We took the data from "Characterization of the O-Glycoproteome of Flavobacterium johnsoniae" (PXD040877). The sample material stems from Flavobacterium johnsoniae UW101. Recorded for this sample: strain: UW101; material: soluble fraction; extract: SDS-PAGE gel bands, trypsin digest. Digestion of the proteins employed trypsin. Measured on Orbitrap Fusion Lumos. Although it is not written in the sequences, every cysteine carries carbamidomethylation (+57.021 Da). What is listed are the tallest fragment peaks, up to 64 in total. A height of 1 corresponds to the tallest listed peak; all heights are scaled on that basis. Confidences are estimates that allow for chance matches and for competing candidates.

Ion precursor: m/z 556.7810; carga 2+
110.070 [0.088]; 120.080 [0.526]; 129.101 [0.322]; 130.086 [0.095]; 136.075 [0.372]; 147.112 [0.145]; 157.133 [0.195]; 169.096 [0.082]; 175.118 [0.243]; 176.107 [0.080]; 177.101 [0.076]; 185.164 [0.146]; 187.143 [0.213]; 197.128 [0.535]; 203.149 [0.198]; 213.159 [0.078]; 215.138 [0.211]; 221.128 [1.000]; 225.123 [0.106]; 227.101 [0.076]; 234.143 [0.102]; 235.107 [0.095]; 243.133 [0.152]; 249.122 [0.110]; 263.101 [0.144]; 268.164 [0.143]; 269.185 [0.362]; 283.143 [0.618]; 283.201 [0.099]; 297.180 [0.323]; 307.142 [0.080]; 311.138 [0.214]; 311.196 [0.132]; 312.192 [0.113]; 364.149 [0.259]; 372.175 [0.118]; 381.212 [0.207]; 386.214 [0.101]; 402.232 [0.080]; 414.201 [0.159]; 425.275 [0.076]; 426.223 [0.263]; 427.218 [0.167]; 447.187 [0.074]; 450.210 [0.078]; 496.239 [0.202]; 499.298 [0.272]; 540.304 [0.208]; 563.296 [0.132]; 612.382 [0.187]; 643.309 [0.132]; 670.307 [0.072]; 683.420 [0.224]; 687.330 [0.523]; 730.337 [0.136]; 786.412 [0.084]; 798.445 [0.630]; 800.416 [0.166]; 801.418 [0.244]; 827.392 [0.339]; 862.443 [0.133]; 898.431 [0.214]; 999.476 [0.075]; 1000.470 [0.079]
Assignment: ITAPSFN[+0.9840]FSK - secure, 99%
Modifications: deamidation on N7; Explained intensity: 29%; Cleavages seen: 9 of 9; Protein: H+-transporting two-sector ATPase, delta/epsilon subunit (atpC, A5FLS0)
Annotation:
ion	m/z
imm. F	120.080
y1-H2O	129.101
y1-NH3	130.086
y1	147.112
a2	187.143
b2-H2O	197.128
b2	215.138
y2	234.143
b3-H2O	268.164
y3	381.212
y7++	414.201
PSFN[+0.9840] internal	447.187
y4	496.239
y5	643.309
y6	730.337
y7	827.392
y8	898.431
y9	999.476